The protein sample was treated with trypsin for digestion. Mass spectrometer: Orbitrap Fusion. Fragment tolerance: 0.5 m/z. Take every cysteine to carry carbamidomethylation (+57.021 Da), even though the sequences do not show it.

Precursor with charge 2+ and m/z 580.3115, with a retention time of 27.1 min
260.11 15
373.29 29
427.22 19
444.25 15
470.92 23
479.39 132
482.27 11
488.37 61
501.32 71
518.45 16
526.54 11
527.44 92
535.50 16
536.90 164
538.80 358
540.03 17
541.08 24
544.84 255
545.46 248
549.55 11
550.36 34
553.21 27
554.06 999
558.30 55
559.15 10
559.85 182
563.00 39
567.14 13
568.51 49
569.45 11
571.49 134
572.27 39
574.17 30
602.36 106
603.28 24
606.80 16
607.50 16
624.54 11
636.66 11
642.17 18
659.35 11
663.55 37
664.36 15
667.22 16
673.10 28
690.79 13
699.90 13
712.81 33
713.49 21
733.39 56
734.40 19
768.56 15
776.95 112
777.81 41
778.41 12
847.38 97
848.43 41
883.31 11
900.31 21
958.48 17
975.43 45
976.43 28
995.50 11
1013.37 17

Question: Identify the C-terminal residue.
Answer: Lysine (K)

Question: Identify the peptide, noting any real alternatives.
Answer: SPQNMTGALLK
P(correct): 0.99

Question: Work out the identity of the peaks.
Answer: 373.29 is y3, 501.32 is y5, 602.36 is y6, 733.39 is y7, 847.38 is y8, 975.43 is y9, 488.37 is y9 2+, 536.90 is y10 2+, 558.30 is b5, 900.31 is b9, 479.39 is y9-H2O 2+, 571.49 is p-H2O 2+, 559.15 is b5 isotope, 603.28 is y6 isotope, 734.40 is y7 isotope, 848.43 is y8 isotope, 976.43 is y9 isotope

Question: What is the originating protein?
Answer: Ferredoxin (B2M23_11935, A0AAC9QUW4), residues 326 to 336; it is shared, with other genes numbering 2.

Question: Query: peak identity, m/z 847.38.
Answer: The annotation at m/z 847.38 is y8, which stands for the last 8 residues (NMTGALLK), charge 1+.